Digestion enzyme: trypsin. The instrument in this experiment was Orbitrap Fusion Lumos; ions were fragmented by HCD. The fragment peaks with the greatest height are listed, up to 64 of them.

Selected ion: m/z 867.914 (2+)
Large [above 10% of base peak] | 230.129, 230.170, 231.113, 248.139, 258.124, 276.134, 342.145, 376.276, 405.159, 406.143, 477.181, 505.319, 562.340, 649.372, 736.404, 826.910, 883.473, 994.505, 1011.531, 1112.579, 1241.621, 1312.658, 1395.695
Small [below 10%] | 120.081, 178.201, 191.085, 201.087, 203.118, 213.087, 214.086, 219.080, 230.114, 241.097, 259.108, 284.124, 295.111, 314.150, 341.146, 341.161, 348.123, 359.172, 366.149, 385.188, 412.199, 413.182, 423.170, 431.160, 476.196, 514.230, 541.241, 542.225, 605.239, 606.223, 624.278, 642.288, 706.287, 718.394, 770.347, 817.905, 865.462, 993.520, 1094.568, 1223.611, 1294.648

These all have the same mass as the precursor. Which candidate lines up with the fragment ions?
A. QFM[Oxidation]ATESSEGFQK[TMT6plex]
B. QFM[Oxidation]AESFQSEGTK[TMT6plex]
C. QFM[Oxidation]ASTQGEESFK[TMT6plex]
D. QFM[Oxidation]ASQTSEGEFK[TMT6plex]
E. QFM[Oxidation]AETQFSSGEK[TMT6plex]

E = QFM[Oxidation]AETQFSSGEK[TMT6plex].

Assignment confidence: confident
Peak assignments:
y_1 376.276
y_2 505.319
y_3 562.340
y_4 649.372
y_5 736.404
y_6 883.473
y_7 1011.531
y_8 1112.579
y_9 1241.621
y_10 1312.658
b_2 276.134
b_3 423.170
y_5-H2O 718.394
y_6-H2O 865.462
y_7-H2O 993.520
y_7-NH3 994.505
y_8-H2O 1094.568
y_9-H2O 1223.611
y_10-H2O 1294.648
y_11-CH4SO 1395.695
b_2-H2O 258.124
b_2-NH3 259.108
b_3-CH4SO 359.172
b_3-H2O 405.159
b_3-NH3 406.143
b_4-H2O 476.196
b_4-NH3 477.181
b_5-H2O 605.239
b_5-NH3 606.223
b_6-H2O 706.287
a_2 248.139
int M[Oxidation]A-CO 191.085
int AE 201.087
int M[Oxidation]A 219.080
int TQ 230.114
int FM[Oxidation] 295.111
int M[Oxidation]AE 348.123
int FM[Oxidation]A 366.149
imm. F 120.081
tag ion 230.170